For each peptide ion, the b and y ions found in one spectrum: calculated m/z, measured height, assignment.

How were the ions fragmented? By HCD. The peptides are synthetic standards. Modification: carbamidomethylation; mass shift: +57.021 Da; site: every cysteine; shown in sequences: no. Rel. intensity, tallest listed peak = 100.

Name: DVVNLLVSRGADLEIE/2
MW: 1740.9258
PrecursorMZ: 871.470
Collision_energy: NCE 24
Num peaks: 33
148.0604 19 y1
215.1026 14 b2
261.1445 100 y2
314.1711 12 b3
390.1871 19 y3
428.2140 16 b4
503.2711 8 y4
527.3062 1 b10 2+
541.2980 33 b5
562.8248 3 b11 2+
618.2981 6 y5
620.3383 30 b12 2+
654.3821 27 b6
676.8802 31 b13 2+
689.3352 1 y6
741.4016 69 b14 2+
746.3567 5 y7
753.4505 14 b7
764.4225 1 y14 2+
797.9436 12 b15 2+
840.4825 5 b8
902.4578 7 y8
989.4898 26 y9
996.5837 21 b9
1053.6051 3 b10
1088.5582 21 y10
1124.6422 26 b11
1201.6423 16 y11
1239.6692 19 b12
1314.7263 2 y12
1352.7533 16 b13
1428.7693 2 y13
1481.7958 12 b14

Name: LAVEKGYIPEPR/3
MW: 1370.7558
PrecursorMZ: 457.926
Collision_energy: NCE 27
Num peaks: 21
175.1190 2 y1
185.1284 17 b2
249.6372 34 y4 2+
272.1717 41 y2
284.1969 2 b3
381.2133 1 b7 2+
401.2143 3 y3
413.2395 2 b4
480.2691 15 y8 2+
498.2671 100 y4
541.3344 1 b5
544.7904 7 y9 2+
594.3246 30 y10 2+
598.3559 3 b6
611.3511 6 y5
629.8431 35 y11 2+
761.4192 35 b7
774.4145 3 y6
831.4359 17 y7
874.5033 6 b8
959.5309 4 y8

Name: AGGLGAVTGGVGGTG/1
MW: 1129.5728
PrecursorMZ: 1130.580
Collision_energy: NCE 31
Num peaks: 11
299.1714 39 b4
356.1928 33 b5
427.2299 67 b6
447.2198 28 y6
504.2412 34 y7
526.2984 33 b7
605.2889 100 y8
627.3461 27 b8
684.3675 35 b9
741.3890 75 b10
840.4574 51 b11

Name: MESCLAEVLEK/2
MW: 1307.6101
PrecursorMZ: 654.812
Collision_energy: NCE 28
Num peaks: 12
147.1128 8 y1
261.0904 50 b2
276.1554 6 y2
348.1224 8 b3
481.2548 7 y8 2+
488.3079 8 y4
617.3505 9 y5
688.3876 37 y6
801.4716 38 y7
961.5023 21 y8
1048.5343 100 y9
1177.5769 18 y10

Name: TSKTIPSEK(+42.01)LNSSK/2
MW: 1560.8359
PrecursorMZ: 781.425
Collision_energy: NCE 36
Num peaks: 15
147.1128 4 y1
189.0870 2 b2
234.1448 5 y2
317.1819 15 b3
321.1768 5 y3
418.2296 30 b4
435.2198 14 y4
531.3137 7 b5
548.3038 13 y5
718.4094 10 y6
847.4520 5 y7
934.4840 7 y8
1031.5367 100 y9
1144.6208 13 y10
1245.6685 10 y11

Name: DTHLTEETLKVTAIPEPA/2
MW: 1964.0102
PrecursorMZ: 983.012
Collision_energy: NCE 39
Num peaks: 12
187.1077 100 y2
217.0819 1 b2
354.1408 35 b3
413.2031 4 y4
467.2249 15 b4
526.2871 2 y5
568.2725 9 b5
697.3151 6 b6
826.3577 9 b7
927.4054 9 b8
1040.4895 4 b9
1168.5845 1 b10

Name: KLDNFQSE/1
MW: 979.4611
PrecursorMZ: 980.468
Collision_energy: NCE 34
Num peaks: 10
148.0604 16 y1
242.1863 13 b2
357.2133 100 b3
363.1510 23 y3
471.2562 38 b4
510.2195 11 y4
618.3246 63 b5
624.2624 5 y5
746.3832 53 b6
833.4152 22 b7

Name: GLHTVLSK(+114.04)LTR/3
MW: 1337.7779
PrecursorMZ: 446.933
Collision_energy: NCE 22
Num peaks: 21
171.1128 4 b2
175.1190 15 y1
276.1666 54 y2
308.1717 11 b3
311.1896 4 b6 2+
316.1979 26 y4 2+
359.7140 58 y5 2+
389.2507 100 y3
416.2560 29 y6 2+
475.7745 19 b8 2+
508.2878 32 b5
516.3140 8 y8 2+
532.3166 15 b9 2+
582.8404 8 b10 2+
584.8435 33 y9 2+
621.3719 44 b6
631.3886 21 y4
641.3855 4 y10 2+
708.4039 25 b7
718.4206 40 y5
831.5047 6 y6

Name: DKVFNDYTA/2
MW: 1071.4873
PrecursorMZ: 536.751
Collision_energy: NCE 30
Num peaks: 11
191.1026 100 y2
244.1292 31 b2
302.6581 3 b5 2+
343.1976 32 b3
360.1716 15 b6 2+
490.2660 30 b4
492.2271 15 b8 2+
604.3090 7 b5
719.3359 88 b6
882.3992 36 b7
983.4469 10 b8

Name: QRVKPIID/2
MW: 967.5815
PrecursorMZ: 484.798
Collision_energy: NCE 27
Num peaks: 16
134.0448 2 y1
247.1288 57 y2
256.6688 1 b4 2+
285.1670 8 b2
305.1952 13 b5 2+
360.2129 1 y3
361.7372 70 b6 2+
384.2354 7 b3
418.2793 100 b7 2+
457.2657 19 y4
512.3303 61 b4
585.3607 2 y5
609.3831 4 b5
684.4291 2 y6
722.4672 82 b6
835.5512 1 b7

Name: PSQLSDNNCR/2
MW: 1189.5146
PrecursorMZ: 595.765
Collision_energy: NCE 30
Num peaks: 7
185.0921 64 b2
503.7222 8 y8 2+
547.2382 4 y9 2+
765.2944 2 y6
878.3785 2 y7
1006.4371 78 y8
1093.4691 100 y9

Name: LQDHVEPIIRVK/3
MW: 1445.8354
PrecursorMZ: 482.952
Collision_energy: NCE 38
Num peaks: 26
147.1128 22 y1
242.1499 7 b2
246.1812 3 y2
247.6215 2 b4 2+
258.1868 1 y4 2+
297.1557 2 b5 2+
357.1768 3 b3
361.6770 3 b6 2+
363.2552 13 y6 2+
402.2823 12 y3
410.2034 3 b7 2+
494.2358 26 b4
515.3664 67 y4
545.8402 10 y9 2+
593.3042 10 b5
601.3380 1 b10 2+
603.3537 4 y10 2+
628.4504 27 y5
667.3830 3 y11 2+
722.3468 16 b6
725.5032 100 y6
819.3995 1 b7
854.5458 33 y7
932.4836 1 b8
953.6143 20 y8
1090.6731 2 y9

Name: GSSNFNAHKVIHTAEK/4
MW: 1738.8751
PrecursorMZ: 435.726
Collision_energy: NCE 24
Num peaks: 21
145.0608 15 b2
147.1128 4 y1
293.1532 2 y5 2+
347.1925 2 y3
354.8733 1 y9 3+
399.2294 1 y7 2+
416.5667 5 y11 3+
448.2402 6 y4
463.2769 4 y8 2+
465.5895 24 y12 3+
503.6038 30 y13 3+
531.8063 6 y9 2+
532.6145 100 y14 3+
561.6251 2 y15 3+
567.3250 4 y10 2+
585.2991 5 y5
624.3464 13 y11 2+
697.8806 18 y12 2+
698.3832 17 y6
754.9020 2 y13 2+
797.4516 2 y7

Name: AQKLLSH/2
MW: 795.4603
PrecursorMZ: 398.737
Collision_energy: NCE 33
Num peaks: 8
156.0768 100 y1
200.1030 15 b2
243.1088 49 y2
299.1896 6 y5 2+
356.1928 19 y3
441.2820 5 b4
469.2769 19 y4
597.3719 28 y5